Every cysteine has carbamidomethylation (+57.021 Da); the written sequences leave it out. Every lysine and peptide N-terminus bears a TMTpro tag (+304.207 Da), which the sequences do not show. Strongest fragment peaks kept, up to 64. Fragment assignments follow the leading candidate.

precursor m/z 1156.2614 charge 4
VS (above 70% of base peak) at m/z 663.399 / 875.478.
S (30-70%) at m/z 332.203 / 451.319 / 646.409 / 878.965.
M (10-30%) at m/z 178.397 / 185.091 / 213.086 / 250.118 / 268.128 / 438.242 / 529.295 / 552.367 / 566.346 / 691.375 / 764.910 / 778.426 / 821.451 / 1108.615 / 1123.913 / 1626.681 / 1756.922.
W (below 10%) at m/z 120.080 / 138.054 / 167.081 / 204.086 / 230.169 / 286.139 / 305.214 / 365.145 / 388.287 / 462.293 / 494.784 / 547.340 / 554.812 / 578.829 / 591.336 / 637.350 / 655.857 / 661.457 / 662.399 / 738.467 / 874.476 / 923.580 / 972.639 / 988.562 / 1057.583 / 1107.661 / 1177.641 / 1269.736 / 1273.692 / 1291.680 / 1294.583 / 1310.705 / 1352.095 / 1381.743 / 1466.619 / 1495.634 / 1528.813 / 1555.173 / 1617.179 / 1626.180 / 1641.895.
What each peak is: 451.32 (y1), 566.35 (y2), 663.40 (y3), 332.20 (y3++), 778.43 (y4), 875.48 (y5), 438.24 (y5++), 988.56 (y6), 494.78 (y6++), 1273.69 (y9), 637.35 (y9++), 923.58 (b3), 462.29 (b3++), 591.34 (b5++), 1310.71 (b6), 655.86 (b6++), 1381.74 (b7), 691.38 (b7++), 1528.81 (b8), 764.91 (b8++), 1641.90 (b9), 821.45 (b9++), 1756.92 (b10), 878.97 (b10++), 1466.62 (b20-H3PO4++), 1626.18 (b23-H3PO4++), 167.08 (int PS-H2O), 185.09 (int PS), 213.09 (int DP), 268.13 (int PST-H2O), 286.14 (int PST), 120.08 (immonium F), 305.21 (whole tag), 1626.68 (b23-H3PO4++ isotope)
Peptide call: AKDEEEAFLDWS[Phospho]DDDDDDDDGFDPSTLPDPDK
How sure: 90%
Not ruled out: -
PTMs: phosphorylation on S12 | Chemical formula: C177[13C]21H289N38[15N]6O80P | Theoretical neutral mass: 4621.0163 Da | Intensity explained: 71% | Bond coverage: 14 of 31 | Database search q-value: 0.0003 | Protein match: Probable ATP-dependent RNA helicase DDX10 (DDX10, Q13206) | Location: 769-800

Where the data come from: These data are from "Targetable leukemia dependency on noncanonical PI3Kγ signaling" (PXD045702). Source species: Homo sapiens. Experimental condition: extract: phosphopeptide enrichment (Fe-NTA). Digest: trypsin. The spectra come from Orbitrap Fusion Lumos, and fragmentation was by HCD.